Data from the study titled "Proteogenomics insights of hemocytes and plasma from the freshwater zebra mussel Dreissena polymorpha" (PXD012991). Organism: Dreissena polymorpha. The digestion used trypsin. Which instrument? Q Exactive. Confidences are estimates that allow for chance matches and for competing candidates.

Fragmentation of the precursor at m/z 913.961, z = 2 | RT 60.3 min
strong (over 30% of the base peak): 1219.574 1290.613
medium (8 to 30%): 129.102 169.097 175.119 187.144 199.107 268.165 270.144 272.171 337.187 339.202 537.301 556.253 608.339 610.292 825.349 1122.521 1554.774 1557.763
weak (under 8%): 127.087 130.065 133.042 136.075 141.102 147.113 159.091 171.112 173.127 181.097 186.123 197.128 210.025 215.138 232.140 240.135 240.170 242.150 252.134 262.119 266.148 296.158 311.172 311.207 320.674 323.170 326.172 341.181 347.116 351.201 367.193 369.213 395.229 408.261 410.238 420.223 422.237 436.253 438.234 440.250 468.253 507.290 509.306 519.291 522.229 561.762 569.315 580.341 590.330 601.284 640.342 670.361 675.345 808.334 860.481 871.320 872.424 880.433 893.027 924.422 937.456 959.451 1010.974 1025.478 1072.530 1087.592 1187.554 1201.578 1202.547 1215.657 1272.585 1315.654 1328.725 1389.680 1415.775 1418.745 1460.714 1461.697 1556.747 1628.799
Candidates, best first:
#1 TPAPAVAPPTVPGDYMSR [99%]
Backbone bonds with an ion: 12 of 17 | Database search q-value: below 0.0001 | Organism: Dreissena polymorpha | Measured neutral mass: 1825.907 Da
Interpreted peaks: 1219.574 is y11, 1290.613 is y12, 610.292 is y11²⁺, 825.349 is y7, 268.165 is PAV internal, 556.253 is y4, 169.097 is PA internal, 339.202 is a4, 1122.521 is y10, 270.144 is b3, 1557.763 is y15, 199.107 is b2, 608.339 is b7, 537.301 is b6, 175.119 is y1, 337.187 is PAPA internal, 1389.680 is y13, 240.135 is APA internal, 590.330 is b7-H2O, 171.112 is a2, 252.134 is b3-H2O, 141.102 is PA-CO internal, 438.234 is b5, 436.253 is PAPAV internal, 1202.547 is y11-NH3, 509.306 is a6, 519.291 is b6-H2O, 136.075 is imm. Y, 1025.478 is y9, 1460.714 is y14, 1628.799 is y16, 808.334 is y7-NH3, 507.290 is PAPAVA internal, 580.341 is a7, 367.193 is b4, 410.238 is a5, 181.097 is b2-H2O, 924.422 is y8, 395.229 is PPTV internal, 601.284 is y11-H2O²⁺, 242.150 is a3, 197.128 is VP internal, 266.148 is PAP internal, 296.158 is PPT internal, 561.762 is y10²⁺, 420.223 is b5-H2O